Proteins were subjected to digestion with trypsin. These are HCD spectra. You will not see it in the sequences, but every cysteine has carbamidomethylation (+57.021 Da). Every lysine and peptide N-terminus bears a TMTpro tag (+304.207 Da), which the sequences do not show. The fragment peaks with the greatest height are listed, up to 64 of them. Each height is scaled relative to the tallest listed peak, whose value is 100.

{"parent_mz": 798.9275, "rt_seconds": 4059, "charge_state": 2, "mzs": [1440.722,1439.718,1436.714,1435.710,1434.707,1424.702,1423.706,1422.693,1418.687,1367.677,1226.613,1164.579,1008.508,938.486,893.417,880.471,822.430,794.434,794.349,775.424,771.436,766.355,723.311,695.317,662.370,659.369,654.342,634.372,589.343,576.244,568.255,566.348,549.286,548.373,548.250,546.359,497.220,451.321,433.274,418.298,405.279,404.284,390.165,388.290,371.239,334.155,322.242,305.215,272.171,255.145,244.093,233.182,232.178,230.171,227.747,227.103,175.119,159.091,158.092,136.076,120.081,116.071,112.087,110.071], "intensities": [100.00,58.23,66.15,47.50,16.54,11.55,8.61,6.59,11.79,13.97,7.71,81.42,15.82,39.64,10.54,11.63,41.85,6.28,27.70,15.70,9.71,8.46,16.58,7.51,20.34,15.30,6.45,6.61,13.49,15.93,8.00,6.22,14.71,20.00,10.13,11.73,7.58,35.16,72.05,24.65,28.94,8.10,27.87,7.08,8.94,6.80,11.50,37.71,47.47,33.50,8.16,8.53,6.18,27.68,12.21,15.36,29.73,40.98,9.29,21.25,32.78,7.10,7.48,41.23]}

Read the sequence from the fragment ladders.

Since the precursor at m/z 798.9275 has charge 2+, its neutral mass is 1595.840 Da.

y ions: C-terminus first, starting mass water plus a proton (19.018):
y1 175.119: +156.101 = R
y2 272.171: +97.052 = P
y3 371.239: +99.068 = V
y5 589.343: +218.104 = maybe A + F; order not shown
y6 775.424: +186.081 = W
y7 938.486: +163.062 = Y
y9 1164.579: +226.093 = maybe E + P; order not shown
Subtracting the last y ion from MH+: 432.27 = Q with the terminal +304.21

b series, reading in from the N-terminus, initial value a proton (1.007):
b1 433.274: +432.267 = Q with the terminal +304.21
b3 659.369: +226.095 = maybe E + P; order not shown
b4 822.430: +163.061 = Y
b5 1008.508: +186.078 = W
b7 1226.613: +218.105 = maybe A + F; order not shown
End of the b ladder to MH+ - H2O: 352.22 = a gap, left open

Reading, N- to C-terminus: Q<226.095>YW<218.105>VPR (unresolved stretches are given as masses).

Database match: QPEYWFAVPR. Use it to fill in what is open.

226.095 Da is PE, whose residues add up to 226.095.
218.105 Da is FA, whose residues add up to 218.106.
The peptide's calculated mass is 1595.842 Da.

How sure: 0.99
Fragment ions: 112.087 Imm-R-NH3; 120.081 Imm-F; 136.076 Imm-Y; 158.092 y1-NH3; 159.091 Imm-W; 175.119 y1; 255.145 y2-NH3; 272.171 y2; 305.215 intact tag; 371.239 y3; 390.165 int PEY; 405.279 a1; 433.274 b1; 497.220 int YWF; 568.255 int YWFA; 576.244 int PEYW; 589.343 y5; 659.369 b3; 723.311 int PEYWF; 775.424 y6; 794.349 int PEYWFA; 794.434 a4; 822.430 b4; 938.486 y7; 1008.508 b5; 1164.579 y9; 1226.613 b7